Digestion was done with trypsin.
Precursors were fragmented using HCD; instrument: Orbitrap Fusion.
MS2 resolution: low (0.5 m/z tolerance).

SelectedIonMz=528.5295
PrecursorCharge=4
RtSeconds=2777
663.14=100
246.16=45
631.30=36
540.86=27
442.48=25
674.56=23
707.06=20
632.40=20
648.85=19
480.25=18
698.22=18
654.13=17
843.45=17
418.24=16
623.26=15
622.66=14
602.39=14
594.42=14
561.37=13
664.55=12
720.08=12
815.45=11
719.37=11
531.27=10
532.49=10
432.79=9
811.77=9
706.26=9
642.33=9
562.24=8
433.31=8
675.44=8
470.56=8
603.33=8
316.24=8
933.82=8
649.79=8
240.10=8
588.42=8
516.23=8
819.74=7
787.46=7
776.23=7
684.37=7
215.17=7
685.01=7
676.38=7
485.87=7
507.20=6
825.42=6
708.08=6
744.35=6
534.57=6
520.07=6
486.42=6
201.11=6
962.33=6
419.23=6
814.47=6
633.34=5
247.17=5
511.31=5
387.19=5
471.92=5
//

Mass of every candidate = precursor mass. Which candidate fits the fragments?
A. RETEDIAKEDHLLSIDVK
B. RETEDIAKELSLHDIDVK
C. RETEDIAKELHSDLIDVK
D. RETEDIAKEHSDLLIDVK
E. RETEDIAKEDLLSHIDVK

A.

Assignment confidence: very high, 99%
Assigned peaks:
mz,ion
246.16,y2
316.24,b5²⁺
387.19,b3
442.48,b11³⁺
480.25,b12³⁺
516.23,b4
561.37,y5
594.42,b10²⁺
631.30,b5
632.40,b5 M+1
648.85,y11²⁺
663.14,b11²⁺
674.56,y6
675.44,y6 M+1
684.37,y12²⁺
719.37,b12²⁺
744.35,b6
815.45,b7